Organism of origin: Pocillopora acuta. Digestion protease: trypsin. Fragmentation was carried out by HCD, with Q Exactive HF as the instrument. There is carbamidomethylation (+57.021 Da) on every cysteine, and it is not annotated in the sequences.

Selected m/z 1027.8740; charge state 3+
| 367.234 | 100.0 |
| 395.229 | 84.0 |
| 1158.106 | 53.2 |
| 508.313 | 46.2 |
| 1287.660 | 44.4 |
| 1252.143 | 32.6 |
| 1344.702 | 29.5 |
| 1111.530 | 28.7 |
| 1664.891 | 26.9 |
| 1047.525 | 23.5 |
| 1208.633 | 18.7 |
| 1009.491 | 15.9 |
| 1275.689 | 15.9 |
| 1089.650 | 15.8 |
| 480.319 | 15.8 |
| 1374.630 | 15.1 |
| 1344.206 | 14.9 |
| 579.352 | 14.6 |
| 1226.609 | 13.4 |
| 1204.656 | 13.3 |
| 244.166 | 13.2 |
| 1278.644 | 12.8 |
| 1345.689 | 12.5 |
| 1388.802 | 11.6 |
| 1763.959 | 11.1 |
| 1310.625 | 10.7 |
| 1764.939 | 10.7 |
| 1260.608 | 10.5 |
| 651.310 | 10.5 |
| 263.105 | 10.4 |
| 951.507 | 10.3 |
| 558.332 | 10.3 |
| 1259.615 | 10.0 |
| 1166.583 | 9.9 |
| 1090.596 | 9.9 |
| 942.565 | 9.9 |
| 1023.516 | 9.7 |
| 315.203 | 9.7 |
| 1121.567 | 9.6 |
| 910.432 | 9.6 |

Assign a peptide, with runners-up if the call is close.
[-17.0265]-QLGIIASTPTSEHVFELADFATVLKDAPK
Confidence: 99%

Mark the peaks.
{"a4": 367.234, "b4": 395.229, "y21(2+)": 1158.106, "b5": 508.313, "y24(2+)": 1287.660, "y23(2+)": 1252.143, "y25(2+) M+1": 1344.702, "y15": 1664.891, "y22(2+)": 1208.633, "y12": 1275.689, "a5": 480.319, "y25(2+)": 1344.206, "b6": 579.352, "y11": 1204.656, "y2": 244.166, "y24-H2O(2+)": 1278.644, "y16": 1763.959, "int PTSEHV": 651.310, "int DF": 263.105, "y5": 558.332, "y9": 942.565, "y3": 315.203}

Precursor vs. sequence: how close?
Since the calculated m/z is 1027.8763, the error works out to -2.2 ppm.

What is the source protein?
VWFA domain-containing protein (pdam_00014940, A0A3M6US32, Pocillopora damicornis), residues 234 to 262; the same sequence is also encoded elsewhere (other genes: 1).